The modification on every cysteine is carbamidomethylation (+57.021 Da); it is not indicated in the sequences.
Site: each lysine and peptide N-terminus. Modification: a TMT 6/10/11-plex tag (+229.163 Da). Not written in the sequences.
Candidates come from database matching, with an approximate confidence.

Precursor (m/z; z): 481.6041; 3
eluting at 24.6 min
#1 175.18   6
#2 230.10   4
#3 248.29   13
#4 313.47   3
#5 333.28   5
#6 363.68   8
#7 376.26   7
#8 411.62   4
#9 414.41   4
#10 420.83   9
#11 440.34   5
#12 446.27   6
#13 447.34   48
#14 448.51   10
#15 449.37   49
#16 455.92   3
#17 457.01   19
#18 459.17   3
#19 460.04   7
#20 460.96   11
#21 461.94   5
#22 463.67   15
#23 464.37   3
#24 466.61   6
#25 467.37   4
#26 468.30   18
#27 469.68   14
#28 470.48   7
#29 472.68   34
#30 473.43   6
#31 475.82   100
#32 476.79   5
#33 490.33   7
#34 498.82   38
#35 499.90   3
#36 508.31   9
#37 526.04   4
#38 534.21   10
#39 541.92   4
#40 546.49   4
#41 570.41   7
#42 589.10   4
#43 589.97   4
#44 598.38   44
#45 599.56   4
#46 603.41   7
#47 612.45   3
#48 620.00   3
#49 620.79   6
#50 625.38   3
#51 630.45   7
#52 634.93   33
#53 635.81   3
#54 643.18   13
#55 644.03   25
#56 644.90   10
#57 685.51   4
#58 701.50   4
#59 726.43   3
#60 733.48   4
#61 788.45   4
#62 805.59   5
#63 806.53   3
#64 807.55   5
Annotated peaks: y1 376.26, y2 447.34, y3 546.49, y4 603.41, b3 625.38, b4 726.43, b5++ 420.83, b6++ 449.37, b7++ 498.82, a2 468.30, parent-H2O+++ 475.82, y2 isotope 448.51
Proposed peptides:
1. EHETNGVAK (high)
Modified residues: only the fixed ones
Chemical formula: C56[13C]8H105N15[15N]2O20
Monoisotopic mass: 1441.7931 Da
Matched intensity: 41%
Cleavages seen: 6 of 8
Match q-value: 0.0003
From protein: Signal transducer and activator of transcription 1-alpha/beta (STAT1, P42224)
Residues: 181-189
Species: Homo sapiens
Observed mass: 1441.790 Da

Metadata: The sample was obtained from Homo sapiens. Digest: trypsin. Recorded with CID fragmentation (instrument: Orbitrap Fusion Lumos). Fragment masses are of low resolution, good to about 0.5 m/z.